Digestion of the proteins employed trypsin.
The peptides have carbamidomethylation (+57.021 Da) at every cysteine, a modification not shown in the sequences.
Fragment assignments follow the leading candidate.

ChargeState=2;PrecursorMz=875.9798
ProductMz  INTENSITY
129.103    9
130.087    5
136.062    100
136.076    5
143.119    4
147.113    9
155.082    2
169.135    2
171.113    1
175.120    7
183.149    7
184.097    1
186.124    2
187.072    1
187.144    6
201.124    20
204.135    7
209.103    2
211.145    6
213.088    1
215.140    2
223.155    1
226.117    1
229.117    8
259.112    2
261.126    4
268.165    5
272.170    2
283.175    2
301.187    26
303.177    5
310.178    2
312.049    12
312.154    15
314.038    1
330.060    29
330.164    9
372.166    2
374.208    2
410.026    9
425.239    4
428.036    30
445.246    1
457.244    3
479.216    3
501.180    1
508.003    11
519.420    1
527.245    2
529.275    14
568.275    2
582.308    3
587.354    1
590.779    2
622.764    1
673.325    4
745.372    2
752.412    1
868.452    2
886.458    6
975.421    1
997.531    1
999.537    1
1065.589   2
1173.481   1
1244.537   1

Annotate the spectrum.
301.187: y3, 147.113: y1, 129.103: y1-H2O, 204.135: y2, 886.458: y9, 130.087: y1-NH3, 268.165: b3, 136.076: imm Y, 143.119: a2, 186.124: y2-H2O, 868.452: y9-H2O, 1065.589: b10, 283.175: y3-H2O, 171.113: b2, 999.537: y10, 752.412: b7

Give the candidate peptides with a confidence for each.
GLPLYAHIAELNGTPGK
Posterior probability: 99%

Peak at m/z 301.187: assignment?
Ion: y3. m/z: 301.187. Corresponds to the last 3 residues (PGK), charge 1+.

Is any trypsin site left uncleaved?
It has none.

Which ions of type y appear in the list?
y1, y2, y3, y9 and y10.